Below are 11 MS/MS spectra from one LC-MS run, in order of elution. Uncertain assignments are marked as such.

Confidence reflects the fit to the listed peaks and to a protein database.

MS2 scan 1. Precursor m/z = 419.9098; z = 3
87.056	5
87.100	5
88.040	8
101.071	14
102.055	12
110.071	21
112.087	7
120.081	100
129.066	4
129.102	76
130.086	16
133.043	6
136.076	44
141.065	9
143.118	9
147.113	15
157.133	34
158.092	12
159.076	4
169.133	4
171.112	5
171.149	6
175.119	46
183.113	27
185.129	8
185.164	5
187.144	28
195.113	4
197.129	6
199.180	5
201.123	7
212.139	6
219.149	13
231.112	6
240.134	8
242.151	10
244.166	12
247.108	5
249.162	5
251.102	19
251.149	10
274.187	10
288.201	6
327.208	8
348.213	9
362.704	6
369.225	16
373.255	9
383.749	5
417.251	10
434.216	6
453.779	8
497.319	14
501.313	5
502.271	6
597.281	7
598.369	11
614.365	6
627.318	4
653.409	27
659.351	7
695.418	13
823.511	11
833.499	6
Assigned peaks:
mz,ion
101.071,imm Q
112.087,imm R-NH3
120.081,imm F
158.092,y1-NH3
175.119,y1
274.187,y2
348.213,y6 2+
373.255,y3
501.313,y4
598.369,y5
695.418,y6
823.511,y7
Putative peptide: [Carbamidomethyl]-FVMKPPQVVR
Estimated confidence: toss-up
Not ruled out: FVM[Carbamidomethyl]KPPQVVR [long shot]
Localization is not certain.

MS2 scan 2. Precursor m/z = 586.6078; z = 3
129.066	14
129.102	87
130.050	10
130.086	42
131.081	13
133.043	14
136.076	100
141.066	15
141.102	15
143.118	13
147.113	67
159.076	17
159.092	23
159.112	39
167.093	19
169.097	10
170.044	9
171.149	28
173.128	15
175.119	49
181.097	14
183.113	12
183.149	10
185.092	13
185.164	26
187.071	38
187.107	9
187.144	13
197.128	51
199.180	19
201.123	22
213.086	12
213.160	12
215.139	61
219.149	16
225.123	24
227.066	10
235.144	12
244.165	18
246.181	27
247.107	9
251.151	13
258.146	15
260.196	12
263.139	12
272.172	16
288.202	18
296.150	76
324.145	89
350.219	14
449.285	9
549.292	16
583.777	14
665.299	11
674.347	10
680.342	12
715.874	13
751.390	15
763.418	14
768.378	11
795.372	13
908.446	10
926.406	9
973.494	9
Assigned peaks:
mz,ion
129.102,y1-H2O
130.086,y1-NH3
136.076,imm Y
147.113,y1
215.139,a2
225.123,b2-H2O
246.181,y2
583.777,y9 2+
768.378,y6
Putative peptide: ELGEYGFH[Carbamidomethyl]EYTEVK
Estimated confidence: long shot

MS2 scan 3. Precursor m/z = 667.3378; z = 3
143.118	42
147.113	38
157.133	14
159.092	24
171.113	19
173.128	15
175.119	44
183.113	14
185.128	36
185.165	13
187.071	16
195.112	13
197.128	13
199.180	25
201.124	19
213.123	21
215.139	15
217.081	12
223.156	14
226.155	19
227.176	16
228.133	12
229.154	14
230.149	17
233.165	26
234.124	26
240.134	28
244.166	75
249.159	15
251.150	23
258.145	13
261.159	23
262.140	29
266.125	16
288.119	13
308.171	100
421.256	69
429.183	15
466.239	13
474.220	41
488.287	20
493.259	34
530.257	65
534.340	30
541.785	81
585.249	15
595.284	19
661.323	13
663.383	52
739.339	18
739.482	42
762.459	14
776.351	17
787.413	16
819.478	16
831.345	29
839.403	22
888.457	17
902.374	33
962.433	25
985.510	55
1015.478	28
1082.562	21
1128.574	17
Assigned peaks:
mz,ion
147.113,y1
230.149,a2
240.134,b2-H2O
258.145,b2
262.140,y2
474.220,y4
585.249,y5-NH3
739.339,y6
985.510,b9
1015.478,y8
1128.574,y9
Putative peptide: [Carbamidomethyl]-VTEGLTDVILYHQPDDK
Estimated confidence: long shot

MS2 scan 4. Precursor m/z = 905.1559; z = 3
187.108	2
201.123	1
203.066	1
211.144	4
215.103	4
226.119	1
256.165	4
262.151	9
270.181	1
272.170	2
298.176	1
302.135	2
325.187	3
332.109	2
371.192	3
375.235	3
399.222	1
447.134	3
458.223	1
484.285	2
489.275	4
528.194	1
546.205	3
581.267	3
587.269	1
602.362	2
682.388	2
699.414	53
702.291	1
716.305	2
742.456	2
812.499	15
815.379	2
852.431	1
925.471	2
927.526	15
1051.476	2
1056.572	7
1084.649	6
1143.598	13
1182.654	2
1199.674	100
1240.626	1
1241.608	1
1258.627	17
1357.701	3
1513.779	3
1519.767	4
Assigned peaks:
mz,ion
256.165,b3
302.135,int. VDS
325.187,int. PLN
332.109,int. DSE
371.192,b4
447.134,int. DSED
458.223,b5
587.269,b6
702.291,b7
815.379,b8
1199.674,y10-H2O
Putative peptide: GVVDSEDLPLNISREMLQQSKILK with an M+1 precursor
Estimated confidence: long shot
Not ruled out: GVVDSEDLPLN[Deamidated]ISREMLQQSKILK [long shot]; GVVDSEDLPLNISREMLQ[Deamidated]QSKILK [long shot]; GVVDSEDLPLNISREMLQQ[Deamidated]SKILK [long shot]
A deamidated peptide is hard to tell from a heavier isotope of the unmodified one.

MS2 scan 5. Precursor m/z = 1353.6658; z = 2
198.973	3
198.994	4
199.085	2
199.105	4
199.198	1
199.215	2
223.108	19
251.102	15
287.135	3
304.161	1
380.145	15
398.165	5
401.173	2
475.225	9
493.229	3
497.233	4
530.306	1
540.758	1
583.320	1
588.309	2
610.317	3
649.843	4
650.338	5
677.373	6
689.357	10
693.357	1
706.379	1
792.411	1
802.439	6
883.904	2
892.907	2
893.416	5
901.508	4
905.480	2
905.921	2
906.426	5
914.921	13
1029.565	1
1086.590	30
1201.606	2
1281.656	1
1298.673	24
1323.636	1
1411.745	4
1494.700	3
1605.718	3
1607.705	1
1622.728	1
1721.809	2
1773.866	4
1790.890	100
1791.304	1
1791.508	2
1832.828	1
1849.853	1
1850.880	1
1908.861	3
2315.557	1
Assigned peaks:
mz,ion
530.306,y5
583.320,b8
677.373,y6
792.411,y7
905.480,y8
1494.700,y14
1605.718,y15-NH3
1622.728,y15
1721.809,y16
1832.828,y17-NH3
1849.853,y17
Putative peptide: IGVGGGAASSVQVQGDNTSDLDFGAVQR with an M+1 precursor
Estimated confidence: very likely

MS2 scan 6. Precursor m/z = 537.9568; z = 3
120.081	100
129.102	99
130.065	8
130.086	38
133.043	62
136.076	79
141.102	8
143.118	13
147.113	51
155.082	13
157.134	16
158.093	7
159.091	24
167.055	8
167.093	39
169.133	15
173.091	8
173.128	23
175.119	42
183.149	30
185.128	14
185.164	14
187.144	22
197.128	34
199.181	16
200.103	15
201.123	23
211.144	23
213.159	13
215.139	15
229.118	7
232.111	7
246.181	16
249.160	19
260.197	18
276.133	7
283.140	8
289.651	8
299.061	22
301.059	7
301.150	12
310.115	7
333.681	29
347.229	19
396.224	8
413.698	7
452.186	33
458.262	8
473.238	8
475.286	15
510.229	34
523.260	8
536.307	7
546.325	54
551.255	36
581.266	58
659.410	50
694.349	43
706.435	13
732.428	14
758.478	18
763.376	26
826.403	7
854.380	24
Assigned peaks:
mz,ion
129.102,y1-H2O
130.086,y1-NH3
133.043,imm C(cam)
147.113,y1
246.181,y2
283.140,int. AQT-H2O
301.150,int. AQT
347.229,y3
458.262,y4-NH3
475.286,y4
510.229,b4
546.325,y5
581.266,b5
659.410,y6
694.349,b6
758.478,y7
854.380,b7
Putative peptide: [Carbamidomethyl]-SLHDALC[Carbamidomethyl]VLAQTVK
Estimated confidence: toss-up
Not ruled out: SLH[Carbamidomethyl]DALC[Carbamidomethyl]VLAQTVK [long shot]
Localization is not certain.

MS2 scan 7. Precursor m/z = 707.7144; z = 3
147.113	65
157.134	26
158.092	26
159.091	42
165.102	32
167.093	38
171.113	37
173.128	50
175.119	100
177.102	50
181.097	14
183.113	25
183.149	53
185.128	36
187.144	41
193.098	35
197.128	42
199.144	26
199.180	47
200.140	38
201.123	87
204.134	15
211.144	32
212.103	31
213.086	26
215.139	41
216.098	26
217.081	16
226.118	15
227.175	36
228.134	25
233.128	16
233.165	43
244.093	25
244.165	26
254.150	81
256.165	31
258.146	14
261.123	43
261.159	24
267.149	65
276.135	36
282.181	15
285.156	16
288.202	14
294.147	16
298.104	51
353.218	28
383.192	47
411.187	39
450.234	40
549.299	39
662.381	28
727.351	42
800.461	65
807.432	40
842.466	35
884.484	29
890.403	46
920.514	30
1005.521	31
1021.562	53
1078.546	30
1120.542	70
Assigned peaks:
mz,ion
158.092,y1-NH3
167.093,a1
175.119,y1
727.351,b6
807.432,y6
890.403,b7
920.514,y7
1021.562,y8
Putative peptide: H[Carbamidomethyl]SQFIGYPITLFVEKER
Estimated confidence: long shot
Not ruled out: [Carbamidomethyl]-HSQFIGYPITLFVEKER [long shot]
Localization is not certain.

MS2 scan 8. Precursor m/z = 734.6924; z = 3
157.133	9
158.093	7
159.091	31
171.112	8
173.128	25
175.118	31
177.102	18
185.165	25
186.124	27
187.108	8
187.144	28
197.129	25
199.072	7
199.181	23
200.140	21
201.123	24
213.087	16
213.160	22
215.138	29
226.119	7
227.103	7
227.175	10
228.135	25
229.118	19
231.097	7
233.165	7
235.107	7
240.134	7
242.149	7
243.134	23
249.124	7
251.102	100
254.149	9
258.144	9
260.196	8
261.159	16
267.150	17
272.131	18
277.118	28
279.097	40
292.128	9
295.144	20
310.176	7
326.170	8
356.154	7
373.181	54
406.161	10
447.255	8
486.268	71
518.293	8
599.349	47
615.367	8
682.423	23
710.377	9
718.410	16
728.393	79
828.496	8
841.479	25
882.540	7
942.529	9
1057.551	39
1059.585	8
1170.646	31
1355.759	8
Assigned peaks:
mz,ion
158.093,y1-NH3
175.118,y1
186.124,int. GK
187.144,int. TI-CO
197.129,int. TI-H2O
199.072,int. TD[Dehydrated]
199.181,int. II-CO
201.123,int. ID-CO
215.138,int. TI
227.175,int. II
229.118,int. ID
243.134,int. IE
249.124,int. FE-CO
251.102,a2
272.131,y2
277.118,int. FE
279.097,b2
356.154,y3-NH3
373.181,y3
406.161,int. FEE
486.268,y4
599.349,y5
710.377,y6-H2O
728.393,y6
841.479,y7
942.529,y8
1057.551,y9
1170.646,y10
1355.759,y12
Putative peptide: DYFEEYGKIDTIEIITD[Dehydrated]R
Estimated confidence: likely
Not ruled out: DYFEEYGKIDTIEIIT[Dehydrated]DR [long shot]
Localization is not certain.

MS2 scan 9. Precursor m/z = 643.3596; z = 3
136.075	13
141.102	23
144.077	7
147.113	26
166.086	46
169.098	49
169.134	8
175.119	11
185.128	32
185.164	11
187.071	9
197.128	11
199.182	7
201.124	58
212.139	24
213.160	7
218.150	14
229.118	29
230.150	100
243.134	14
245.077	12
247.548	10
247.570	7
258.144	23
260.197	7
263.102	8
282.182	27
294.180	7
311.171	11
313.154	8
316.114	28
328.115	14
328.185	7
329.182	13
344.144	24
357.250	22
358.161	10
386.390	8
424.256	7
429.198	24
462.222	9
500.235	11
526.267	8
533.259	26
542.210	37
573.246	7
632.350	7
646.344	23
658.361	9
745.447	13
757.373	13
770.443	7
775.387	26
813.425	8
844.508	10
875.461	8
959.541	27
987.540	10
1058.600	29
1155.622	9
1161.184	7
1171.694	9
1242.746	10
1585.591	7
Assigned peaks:
mz,ion
147.113,y1
230.150,a2
258.144,b2
260.197,y2
311.171,b3-H2O
316.114,int. ADE
328.185,int. LVD
329.182,b3
358.161,int. DEL
429.198,int. LADE
573.246,b5
745.447,y6
757.373,b7
844.508,y7
959.541,y8
1058.600,y9
1171.694,y10
1242.746,y11
Putative peptide: [Carbamidomethyl]-SLADELALVDVLEDKLK
Estimated confidence: likely

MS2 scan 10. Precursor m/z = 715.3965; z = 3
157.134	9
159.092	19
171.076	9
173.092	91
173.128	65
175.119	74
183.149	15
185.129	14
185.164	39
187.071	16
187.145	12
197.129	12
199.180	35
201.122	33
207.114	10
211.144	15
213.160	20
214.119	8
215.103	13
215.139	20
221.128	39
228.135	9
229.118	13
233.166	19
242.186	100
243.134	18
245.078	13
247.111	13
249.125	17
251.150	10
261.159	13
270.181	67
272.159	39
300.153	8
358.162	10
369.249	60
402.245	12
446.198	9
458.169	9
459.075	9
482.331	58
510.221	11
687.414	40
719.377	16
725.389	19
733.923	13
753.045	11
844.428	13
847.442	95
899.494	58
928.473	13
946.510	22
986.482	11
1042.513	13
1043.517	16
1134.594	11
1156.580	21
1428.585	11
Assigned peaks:
mz,ion
175.119,y1
214.119,int. GGV
242.186,a2
270.181,b2
369.249,b3
402.245,y3
482.331,b4
687.414,y6
847.442,y7
946.510,y8
1134.594,y10
Putative peptide: [Carbamidomethyl]-VLVLLSGGVDSTVC[Carbamidomethyl]TALLNR
Estimated confidence: toss-up

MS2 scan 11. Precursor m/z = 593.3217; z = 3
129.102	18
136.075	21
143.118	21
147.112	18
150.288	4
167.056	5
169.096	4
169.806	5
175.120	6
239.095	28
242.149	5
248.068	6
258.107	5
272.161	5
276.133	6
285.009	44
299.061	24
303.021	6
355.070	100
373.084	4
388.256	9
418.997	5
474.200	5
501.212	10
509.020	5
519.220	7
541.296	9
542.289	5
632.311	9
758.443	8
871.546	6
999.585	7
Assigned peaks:
mz,ion
129.102,y1-H2O
143.118,a1
147.112,y1
242.149,int. AGI
258.107,int. EAG
272.161,b2
388.256,y4
501.212,b4-H2O
519.220,b4
632.311,b5
758.443,y7
999.585,y9
Putative peptide: [Carbamidomethyl]-ITSC[Carbamidomethyl]IFQLLQEAGIK
Estimated confidence: likely

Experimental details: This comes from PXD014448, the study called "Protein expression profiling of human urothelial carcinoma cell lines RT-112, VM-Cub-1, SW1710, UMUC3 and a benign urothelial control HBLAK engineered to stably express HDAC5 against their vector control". The biological source of the sample is Homo sapiens. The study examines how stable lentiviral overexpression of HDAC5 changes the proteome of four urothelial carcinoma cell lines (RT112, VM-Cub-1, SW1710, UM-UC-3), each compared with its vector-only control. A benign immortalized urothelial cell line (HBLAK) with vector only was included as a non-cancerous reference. The sample: strain: UM-UC-3; material: cultured cells; genotype: empty vector control; health: urothelial carcinoma; medium: DMEM GlutaMAX with 10% fetal calf serum. For digestion, trypsin was used. Spectra from Q Exactive, fragmentation method HCD.